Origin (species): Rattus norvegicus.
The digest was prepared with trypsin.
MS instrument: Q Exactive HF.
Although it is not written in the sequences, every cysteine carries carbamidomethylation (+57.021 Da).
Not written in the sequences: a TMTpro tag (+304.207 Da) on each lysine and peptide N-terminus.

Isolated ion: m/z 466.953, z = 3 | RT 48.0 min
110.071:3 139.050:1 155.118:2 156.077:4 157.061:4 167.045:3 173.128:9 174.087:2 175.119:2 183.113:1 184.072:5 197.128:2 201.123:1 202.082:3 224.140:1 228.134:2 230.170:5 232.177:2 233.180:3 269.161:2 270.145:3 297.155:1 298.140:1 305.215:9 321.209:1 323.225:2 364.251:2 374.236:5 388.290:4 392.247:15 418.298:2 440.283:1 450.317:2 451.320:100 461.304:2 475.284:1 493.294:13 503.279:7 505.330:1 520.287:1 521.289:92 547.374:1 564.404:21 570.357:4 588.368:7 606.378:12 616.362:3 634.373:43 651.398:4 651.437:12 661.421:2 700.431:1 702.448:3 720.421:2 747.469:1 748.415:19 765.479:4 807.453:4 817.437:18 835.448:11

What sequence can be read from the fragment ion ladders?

Neutral mass 1397.837 Da (precursor m/z 466.953, 3+).

y series, C-terminal residue first, counted from water plus a proton (19.018):
y1 451.320: +432.302 = K(+304.21)
y2 564.404: +113.084 = L/I
y3 651.437: +87.033 = S
y4 765.479: +114.042 = N
Taking the last y ion from MH+ leaves 633.37 = an open gap

Starting from a proton (1.007), the b series reads from the N-terminus:
b1 392.247: +391.240 = S with the terminal +304.21
b2 521.289: +129.042 = E
b3 634.373: +113.084 = L/I
b4 748.415: +114.042 = N
b5 835.448: +87.033 = S
From the final b ion to the whole peptide (MH+ minus water): 545.39 = possibly K(+304.21) + L/I

The matched peptide is SEINSLK, calculated mass 1397.838 Da. Telling L from I takes more than these masses.

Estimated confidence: near certain
Ions assigned: y1 at 451.320, b2 at 521.289, b3 at 634.373, y2 at 564.404, b4 at 748.415, b5-H2O at 817.437, b1 at 392.247, a2 at 493.294, y3 at 651.437, a3 at 606.378, b5 at 835.448, cleaved tag at 305.215, int(SL-CO) at 173.128, b2-H2O at 503.279, int(NS-H2O) at 184.072, y4-H2O++ at 374.236, y4 at 765.479, a5 at 807.453, int(NS) at 202.082, b3-H2O at 616.362, int(NS-CO) at 174.087, a4 at 720.421, int(IN) at 228.134, a1 at 364.251, int(SL-H2O) at 183.113, y4-H2O at 747.469, y2-NH3 at 547.374, int(SL) at 201.123